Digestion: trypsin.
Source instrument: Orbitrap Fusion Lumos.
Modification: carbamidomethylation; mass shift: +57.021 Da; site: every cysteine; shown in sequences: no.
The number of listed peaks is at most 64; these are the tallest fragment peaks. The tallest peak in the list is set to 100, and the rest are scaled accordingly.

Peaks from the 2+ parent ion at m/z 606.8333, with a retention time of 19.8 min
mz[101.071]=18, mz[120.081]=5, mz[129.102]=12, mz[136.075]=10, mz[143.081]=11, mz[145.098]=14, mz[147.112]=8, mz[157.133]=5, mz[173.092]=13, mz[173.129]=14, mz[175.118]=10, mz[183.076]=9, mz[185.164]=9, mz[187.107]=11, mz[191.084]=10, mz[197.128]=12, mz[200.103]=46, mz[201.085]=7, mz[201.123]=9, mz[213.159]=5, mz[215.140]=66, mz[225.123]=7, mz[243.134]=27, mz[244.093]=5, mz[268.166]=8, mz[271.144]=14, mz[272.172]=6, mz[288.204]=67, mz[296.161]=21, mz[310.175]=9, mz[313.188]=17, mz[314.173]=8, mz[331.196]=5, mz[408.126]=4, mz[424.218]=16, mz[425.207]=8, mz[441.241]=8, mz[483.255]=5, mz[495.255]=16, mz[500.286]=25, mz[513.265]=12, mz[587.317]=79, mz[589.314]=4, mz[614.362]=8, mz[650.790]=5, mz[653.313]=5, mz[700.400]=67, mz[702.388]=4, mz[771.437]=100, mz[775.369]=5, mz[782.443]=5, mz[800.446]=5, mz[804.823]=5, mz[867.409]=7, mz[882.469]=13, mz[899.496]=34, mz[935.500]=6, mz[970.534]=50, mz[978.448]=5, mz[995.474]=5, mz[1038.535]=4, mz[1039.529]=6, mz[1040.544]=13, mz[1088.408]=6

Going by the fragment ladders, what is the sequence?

The precursor sits at m/z 606.8333 with charge 2+, so the neutral mass is 1211.652 Da.

y ions in order from the C-terminus, measured from water plus a proton (19.018):
y1 175.118: +156.100 = R
y2 288.204: +113.086 = L/I
y4 500.286: +212.082 = tentatively D + P, order unknown
y5 587.317: +87.031 = S
y6 700.400: +113.083 = L/I
y7 771.437: +71.037 = A
y8 899.496: +128.059 = Q
y9 970.534: +71.038 = A
From: last y ion; to: whole peptide (MH+); difference: 242.13 = tentatively E + L/I, or K + N, order unknown

b-ion series, N-terminus onward, starting at 1.007 (a proton):
b2 243.134: +242.127 = tentatively E + L/I, or K + N, order unknown
b3 314.173: +71.039 = A
b5 513.265: +199.092 = tentatively A + Q, order unknown

These singly charged ions give only part of the sequence: <gap 242.127>AQALS<gap 212.082>LR. Mass does not tell L from I, so L stands for either.

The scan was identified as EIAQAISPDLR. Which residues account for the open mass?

242.127: EI, 242.127 by calculation
212.082: PD, 212.080 by calculation
The peptide's calculated mass is 1211.651 Da.

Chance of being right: 0.99
Ion assignments:
- 175.118: y1
- 288.204: y2
- 500.286: y4
- 587.317: y5
- 700.400: y6
- 771.437: y7
- 899.496: y8
- 970.534: y9
- 243.134: b2
- 314.173: b3
- 513.265: b5
- 483.255: y4-NH3
- 882.469: y8-NH3
- 225.123: b2-H2O
- 296.161: b3-H2O
- 424.218: b4-H2O
- 425.207: b4-NH3
- 495.255: b5-H2O
- 215.140: a2
- 173.129: int IS-CO
- 200.103: int AQ
- 201.123: int IS
- 313.188: int IAQ
- 101.071: immonium Q